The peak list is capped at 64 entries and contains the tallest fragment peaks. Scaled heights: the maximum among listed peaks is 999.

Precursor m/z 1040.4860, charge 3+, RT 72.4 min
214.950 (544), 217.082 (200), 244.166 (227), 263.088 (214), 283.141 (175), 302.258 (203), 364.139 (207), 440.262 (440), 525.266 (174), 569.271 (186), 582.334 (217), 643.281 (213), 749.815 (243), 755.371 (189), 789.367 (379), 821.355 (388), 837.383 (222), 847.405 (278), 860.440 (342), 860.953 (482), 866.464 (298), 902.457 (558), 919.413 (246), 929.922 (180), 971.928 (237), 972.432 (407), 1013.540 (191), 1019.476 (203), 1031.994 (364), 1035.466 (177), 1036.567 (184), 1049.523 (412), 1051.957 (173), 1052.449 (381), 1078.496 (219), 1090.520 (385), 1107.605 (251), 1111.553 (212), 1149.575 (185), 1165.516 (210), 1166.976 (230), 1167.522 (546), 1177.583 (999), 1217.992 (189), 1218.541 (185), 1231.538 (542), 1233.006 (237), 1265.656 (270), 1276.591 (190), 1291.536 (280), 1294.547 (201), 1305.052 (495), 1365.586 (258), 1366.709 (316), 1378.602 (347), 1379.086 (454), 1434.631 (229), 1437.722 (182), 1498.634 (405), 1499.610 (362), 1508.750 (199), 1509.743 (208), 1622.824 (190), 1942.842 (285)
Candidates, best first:
#1 FRC[Carbamidomethyl]PEVLFQPSFIGM[Oxidation]ESSGIHDC[Propionamide]TFK, 0.40
Precursor neutral mass: 3118.436 Da
Fragment matches: y4 (569.271); y6 (821.355); y9 (1078.496); y10 (1165.516); y13 (1498.634); y13 2+ (749.815); y17 (1942.842); y17 2+ (971.928); b6 (789.367); b7 (902.457); b8 (1049.523); b8 2+ (525.266); b9 (1177.583); b12 (1508.750); y13-CH4SO (1434.631); y17 2+ iso1 (972.432); b12 iso1 (1509.743)

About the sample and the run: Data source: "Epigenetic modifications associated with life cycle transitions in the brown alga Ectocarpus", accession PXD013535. Derived from Ectocarpus siliculosus. Conditions of this sample: strain: Ec32; material: histones from isolated nuclei; extract: acid-extracted histones, SDS-PAGE gel band, protease digest. The digestion used trypsin. The measurements used Q Exactive HF-X as the mass spectrometer and HCD for fragmentation.